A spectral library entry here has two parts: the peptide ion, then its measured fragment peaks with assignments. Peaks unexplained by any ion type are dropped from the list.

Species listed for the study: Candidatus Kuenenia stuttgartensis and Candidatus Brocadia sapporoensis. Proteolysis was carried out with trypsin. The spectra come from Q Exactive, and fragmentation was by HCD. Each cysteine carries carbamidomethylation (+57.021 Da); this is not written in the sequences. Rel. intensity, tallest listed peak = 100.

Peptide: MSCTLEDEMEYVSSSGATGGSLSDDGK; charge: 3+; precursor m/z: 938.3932
202.084: 19 (internal GGS)
204.135: 64 (y2)
216.100: 25 (internal SGA)
258.147: 18 (internal GSL)
319.164: 28 (y3)
434.191: 28 (y4)
521.222: 70 (y5)
593.254: 18 (b5)
634.310: 22 (y6)
721.339: 30 (y7)
778.368: 38 (y8)
835.385: 100 (y9)
936.427: 69 (y10)
948.355: 20 (b8-H2O)
966.362: 26 (b8)
1007.477: 37 (y11)
1046.495: 22 (y12-H2O)
1064.477: 63 (y12)
1151.532: 35 (y13)
1226.446: 29 (b10)
1238.555: 26 (y14)
1325.593: 50 (y15)
Chance of being right: 99%

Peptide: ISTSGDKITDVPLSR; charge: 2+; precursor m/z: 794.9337
158.093: 6 (y1-NH3)
171.077: 7 (internal ST-H2O)
173.129: 12 (a2)
175.120: 36 (y1)
183.113: 7 (b2-H2O)
189.088: 10 (internal ST)
201.124: 19 (b2)
211.146: 5 (internal PL)
242.186: 4 (internal KI)
244.130: 7 (internal DK)
260.089: 10 (internal SGD)
262.153: 9 (y2)
284.163: 12 (b3-H2O)
301.153: 6 (internal GDK)
361.138: 9 (internal TSGD)
414.237: 5 (internal GDKI)
455.264: 15 (y4-NH3)
472.290: 58 (y4)
561.261: 5 (b6)
571.359: 100 (y5)
644.356: 7 (y12(2+))
686.386: 18 (y6)
689.350: 13 (b7)
694.877: 11 (y13(2+))
738.388: 20 (y14(2+))
784.421: 6 (b8-H2O)
787.435: 65 (y7)
802.440: 12 (b8)
900.522: 36 (y8)
1018.510: 7 (b10)
1028.608: 15 (y9)
1200.668: 18 (y11)
1287.694: 13 (y12)
Chance of being right: 99%

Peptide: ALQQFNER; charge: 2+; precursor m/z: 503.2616
84.045: 20 (imm E-H2O)
86.097: 100 (imm L/I)
87.056: 4 (imm N)
101.072: 32 (imm Q)
102.056: 7 (imm E)
112.088: 4 (imm R-NH3)
120.082: 23 (imm F)
157.134: 53 (a2)
158.094: 4 (y1-NH3)
175.120: 24 (y1)
185.130: 13 (b2)
304.163: 4 (y2)
313.189: 3 (b3)
401.177: 4 (y3-NH3)
402.196: 14 (y6-H2O(2+))
418.205: 8 (y3)
565.275: 18 (y4)
676.307: 5 (y5-NH3)
693.335: 18 (y5)
803.383: 3 (y6-H2O)
804.362: 9 (y6-NH3)
821.391: 15 (y6)
Chance of being right: 99%

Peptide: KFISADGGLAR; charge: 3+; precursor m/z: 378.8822
84.082: 41 (imm K-NH3)
86.097: 100 (imm L/I)
88.040: 13 (imm D)
101.108: 3 (a1)
112.088: 4 (imm R-NH3)
120.081: 45 (imm F)
157.109: 2 (y1-H2O)
158.093: 9 (y1-NH3)
175.120: 37 (y1)
180.125: 3 (y3(2+))
186.125: 2 (b3-H2O(2+))
228.135: 2 (internal GGL)
229.131: 6 (y2-NH3)
246.157: 35 (y2)
276.171: 2 (b2)
359.241: 11 (y3)
371.246: 3 (b3-H2O)
389.255: 4 (b3)
416.264: 8 (y4)
458.278: 7 (b4-H2O)
473.285: 14 (y5)
476.289: 2 (b4)
547.325: 4 (b5)
570.301: 4 (y6-H2O)
588.316: 4 (y6)
Chance of being right: 99%

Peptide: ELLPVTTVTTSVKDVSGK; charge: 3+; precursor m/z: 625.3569
129.103: 96 (y1-H2O)
130.087: 29 (y1-NH3)
147.113: 39 (y1)
186.124: 8 (y2-H2O)
187.108: 8 (y2-NH3)
204.135: 13 (y2)
215.140: 100 (a2)
225.124: 19 (b2-H2O)
243.135: 57 (b2)
280.167: 8 (internal PVT-H2O)
291.168: 17 (y3)
298.179: 19 (internal PVT)
390.237: 14 (y4)
399.225: 10 (internal PVTT)
505.263: 15 (y5)
560.820: 8 (y11(2+))
633.359: 11 (y6)
661.861: 23 (y13(2+))
732.421: 8 (y7)
751.411: 9 (y15-NH3(2+))
759.928: 8 (y15(2+))
819.463: 16 (y8)
920.513: 13 (y9)
1021.552: 35 (y10)
1322.730: 12 (y13)
1323.728: 12 (y13 isotope)
Chance of being right: 99%

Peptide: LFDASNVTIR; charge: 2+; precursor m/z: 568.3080
120.081: 98 (imm F)
157.108: 3 (y1-H2O)
158.092: 19 (y1-NH3)
175.119: 100 (y1)
233.164: 27 (a2)
261.159: 7 (b2)
273.119: 7 (internal ASN)
288.202: 5 (y2)
372.223: 3 (y3-NH3)
389.249: 3 (y3)
602.360: 4 (y5)
630.293: 4 (b6-H2O)
689.393: 13 (y6)
760.430: 13 (y7)
875.456: 30 (y8)
1022.525: 7 (y9)
Chance of being right: 99%